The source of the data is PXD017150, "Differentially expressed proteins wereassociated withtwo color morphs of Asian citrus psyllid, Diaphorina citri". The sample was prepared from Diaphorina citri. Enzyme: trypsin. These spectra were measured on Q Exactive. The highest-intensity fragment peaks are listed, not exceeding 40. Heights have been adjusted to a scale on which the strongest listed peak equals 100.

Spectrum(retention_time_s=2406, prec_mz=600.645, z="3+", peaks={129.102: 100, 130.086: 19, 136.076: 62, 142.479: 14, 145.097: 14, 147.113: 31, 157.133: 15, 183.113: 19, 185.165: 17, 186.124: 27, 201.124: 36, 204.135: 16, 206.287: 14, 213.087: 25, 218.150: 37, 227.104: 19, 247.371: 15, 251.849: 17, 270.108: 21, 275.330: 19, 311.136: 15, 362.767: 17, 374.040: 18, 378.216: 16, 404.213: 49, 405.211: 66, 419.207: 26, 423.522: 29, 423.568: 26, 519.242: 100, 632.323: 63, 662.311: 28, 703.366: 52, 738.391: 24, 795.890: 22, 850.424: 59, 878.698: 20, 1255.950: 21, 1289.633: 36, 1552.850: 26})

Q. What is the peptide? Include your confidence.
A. IPDGKPENVFALN(deam)GEAK
Estimated probability: 99%

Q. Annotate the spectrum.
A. 129.102 -> y1-H2O, 519.242 -> y5, 632.323 -> y6, 850.424 -> y8, 703.366 -> y7, 404.213 -> y4, 218.150 -> y2, 1289.633 -> y12, 201.124 -> y2-NH3, 147.113 -> y1, 270.108 -> PDG internal, 130.086 -> y1-NH3